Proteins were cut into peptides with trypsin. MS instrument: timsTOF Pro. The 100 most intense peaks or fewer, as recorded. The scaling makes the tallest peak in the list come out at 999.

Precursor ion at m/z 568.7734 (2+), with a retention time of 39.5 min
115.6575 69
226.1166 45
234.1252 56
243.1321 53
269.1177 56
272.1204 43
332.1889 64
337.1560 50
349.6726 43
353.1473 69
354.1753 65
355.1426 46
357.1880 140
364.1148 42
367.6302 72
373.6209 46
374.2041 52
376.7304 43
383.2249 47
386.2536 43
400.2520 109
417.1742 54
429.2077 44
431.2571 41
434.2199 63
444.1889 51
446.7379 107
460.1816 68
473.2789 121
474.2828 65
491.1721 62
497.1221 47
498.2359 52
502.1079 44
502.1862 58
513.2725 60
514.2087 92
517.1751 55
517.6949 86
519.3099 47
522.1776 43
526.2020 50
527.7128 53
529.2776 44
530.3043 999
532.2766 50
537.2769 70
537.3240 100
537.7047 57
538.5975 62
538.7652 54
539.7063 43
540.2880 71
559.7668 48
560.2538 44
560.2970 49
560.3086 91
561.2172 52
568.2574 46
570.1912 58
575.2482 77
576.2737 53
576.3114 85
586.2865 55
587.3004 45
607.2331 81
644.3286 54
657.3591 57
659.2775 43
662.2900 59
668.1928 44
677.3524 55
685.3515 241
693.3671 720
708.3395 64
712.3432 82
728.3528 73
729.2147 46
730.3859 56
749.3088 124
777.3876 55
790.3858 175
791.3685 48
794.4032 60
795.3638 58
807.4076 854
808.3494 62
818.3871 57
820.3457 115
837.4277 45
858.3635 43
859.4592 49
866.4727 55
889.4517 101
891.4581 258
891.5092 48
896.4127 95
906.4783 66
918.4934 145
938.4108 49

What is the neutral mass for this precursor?
In daltons, 1135.532, from (m/z − 1.00728) × 2.

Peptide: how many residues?
10 residues long.

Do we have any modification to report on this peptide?
No, nothing to report.

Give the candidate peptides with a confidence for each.
DDVNYGVAQR [0.99]

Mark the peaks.
473.2789 y4, 530.3043 y5, 693.3671 y6, 807.4076 y7, 906.4783 y8, 607.2331 b5, 357.1880 y3-NH3, 513.2725 y5-NH3, 790.3858 y7-NH3, 889.4517 y8-NH3, 559.7668 precursor-H2O++, 560.2538 precursor-NH3++, 474.2828 y4 13C

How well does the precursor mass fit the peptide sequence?
Calculation gives m/z 568.7702, hence an error of +5.7 ppm.

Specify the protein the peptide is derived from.
Small ribosomal subunit protein RACK1 (cpc2, Q10281), residues 48 to 57.